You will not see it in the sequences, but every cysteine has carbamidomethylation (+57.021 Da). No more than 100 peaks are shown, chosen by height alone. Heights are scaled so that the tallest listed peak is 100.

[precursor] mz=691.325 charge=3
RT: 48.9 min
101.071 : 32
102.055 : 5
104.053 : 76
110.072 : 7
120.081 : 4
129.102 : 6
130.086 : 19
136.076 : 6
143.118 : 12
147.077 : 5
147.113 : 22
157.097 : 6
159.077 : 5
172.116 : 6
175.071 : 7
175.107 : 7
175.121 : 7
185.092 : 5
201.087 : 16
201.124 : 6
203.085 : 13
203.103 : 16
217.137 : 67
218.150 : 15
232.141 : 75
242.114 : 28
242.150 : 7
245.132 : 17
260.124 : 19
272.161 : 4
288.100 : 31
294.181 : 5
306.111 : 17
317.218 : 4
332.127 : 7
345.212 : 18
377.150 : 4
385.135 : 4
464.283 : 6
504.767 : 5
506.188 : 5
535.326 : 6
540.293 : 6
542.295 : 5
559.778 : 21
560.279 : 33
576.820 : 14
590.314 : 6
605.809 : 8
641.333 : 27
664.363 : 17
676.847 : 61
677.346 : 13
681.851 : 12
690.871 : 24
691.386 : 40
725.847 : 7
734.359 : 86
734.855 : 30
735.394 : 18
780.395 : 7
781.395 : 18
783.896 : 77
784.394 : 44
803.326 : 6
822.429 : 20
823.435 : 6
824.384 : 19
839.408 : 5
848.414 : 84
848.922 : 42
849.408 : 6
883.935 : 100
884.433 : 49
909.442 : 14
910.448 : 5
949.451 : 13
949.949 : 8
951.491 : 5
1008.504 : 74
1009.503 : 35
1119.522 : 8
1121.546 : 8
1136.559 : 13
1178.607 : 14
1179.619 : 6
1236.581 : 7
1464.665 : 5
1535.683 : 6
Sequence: SSMAEVDAAMAARPHSIDGR, 0.99
Chemical formula: C83H138N28O30S2 | Intensity explained: 55% | Backbone bonds with an ion: 13 of 19 | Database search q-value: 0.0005 | Source protein: Heterogeneous nuclear ribonucleoproteins A2/B1 (HNRNPA2B1, P22626) | Taxon: Homo sapiens | Observed mass: 2070.953 Da | Peptide ends: one end was not made by the enzyme
What each peak is: y1 at 175.12, y2 at 232.14, y7 at 781.40, y9++ at 504.77, y10++ at 540.29, y11++ at 605.81, y12++ at 641.33, y13++ at 676.85, y14++ at 734.36, y15++ at 783.90, y16++ at 848.41, y17++ at 883.94, y18++ at 949.45, b2 at 175.07, b3 at 306.11, b4 at 377.15, b5 at 506.19, y14-NH3++ at 725.85, y16-H2O++ at 839.41, b3-H2O at 288.10, a2 at 147.08, internal AE at 201.09, internal SI at 201.12, internal MA at 203.09, internal MAE at 332.13, Imm-E at 102.06, Imm-M at 104.05, Imm-H at 110.07, y13++ 13C at 677.35, y14++ 13C at 734.86, y15++ 13C at 784.39, y16++ 13C at 848.92, y17++ 13C at 884.43, y18++ 13C at 949.95

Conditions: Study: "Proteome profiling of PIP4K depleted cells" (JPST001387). The sample is from Homo sapiens. Conditions of this sample: strain: U2OS; material: cells. Proteins were proteolysed with trypsin. Data acquired on Q Exactive.